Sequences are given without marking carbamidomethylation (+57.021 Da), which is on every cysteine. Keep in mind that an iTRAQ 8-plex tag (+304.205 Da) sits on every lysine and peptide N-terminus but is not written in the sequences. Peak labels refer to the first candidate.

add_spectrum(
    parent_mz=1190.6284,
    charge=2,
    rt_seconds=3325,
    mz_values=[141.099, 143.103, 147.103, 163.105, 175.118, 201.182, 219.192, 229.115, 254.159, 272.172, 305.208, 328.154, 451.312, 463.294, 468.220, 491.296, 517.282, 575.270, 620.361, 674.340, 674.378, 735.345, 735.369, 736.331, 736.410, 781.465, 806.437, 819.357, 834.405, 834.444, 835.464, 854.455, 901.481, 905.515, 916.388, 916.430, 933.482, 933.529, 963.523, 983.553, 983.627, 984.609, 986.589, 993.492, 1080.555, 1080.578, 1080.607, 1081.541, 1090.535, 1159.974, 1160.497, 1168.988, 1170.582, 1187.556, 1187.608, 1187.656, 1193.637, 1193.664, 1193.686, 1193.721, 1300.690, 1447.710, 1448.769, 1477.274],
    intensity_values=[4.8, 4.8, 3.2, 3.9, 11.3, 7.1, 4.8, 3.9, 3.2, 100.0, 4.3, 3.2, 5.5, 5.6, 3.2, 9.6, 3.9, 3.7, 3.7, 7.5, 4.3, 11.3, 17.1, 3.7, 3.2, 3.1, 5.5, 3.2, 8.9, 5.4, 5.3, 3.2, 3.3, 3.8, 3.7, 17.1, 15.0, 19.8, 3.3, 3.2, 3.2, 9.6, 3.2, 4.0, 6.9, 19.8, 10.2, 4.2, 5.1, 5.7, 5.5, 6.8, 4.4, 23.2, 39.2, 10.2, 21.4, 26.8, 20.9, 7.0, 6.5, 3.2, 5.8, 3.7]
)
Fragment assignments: y1 = 175.12 | y2 = 272.17 | y5 = 575.27 | y6 = 674.34 | y10 = 1090.54 | y11 = 1187.56 | y13 = 1447.71 | b1 = 491.30 | b3 = 735.37 | b4 = 834.44 | b5 = 933.48 | b6 = 1080.58 | b7 = 1193.66 | y2-H2O = 254.16 | a1 = 463.29 | a4 = 806.44
Peptide call: WEDVVFIPPGFDVSTDPR
Assignment confidence: very strong, 99%
Chemical formula: C104[13C]7H162N25[15N]O32; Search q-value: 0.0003; Source protein: Protein TIC 22-like, chloroplastic (Ahy_B03g068746, A0A445AAP5); Protein's organism: Arachis hypogaea; Precursor neutral mass: 2379.242 Da; Residues whose order the peaks leave open: E2-D3, P9-D12, S14-D16

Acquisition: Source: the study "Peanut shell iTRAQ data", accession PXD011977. Taxon: Arachis hypogaea. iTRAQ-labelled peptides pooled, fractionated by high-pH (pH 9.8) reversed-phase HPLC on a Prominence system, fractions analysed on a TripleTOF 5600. Recorded for this sample: run type: fraction series; material: shell; extract: high-pH reversed-phase peptide fraction; itraq channels: mixed treatment conditions. The digest was prepared with trypsin. Note that the instrument was TripleTOF 5600.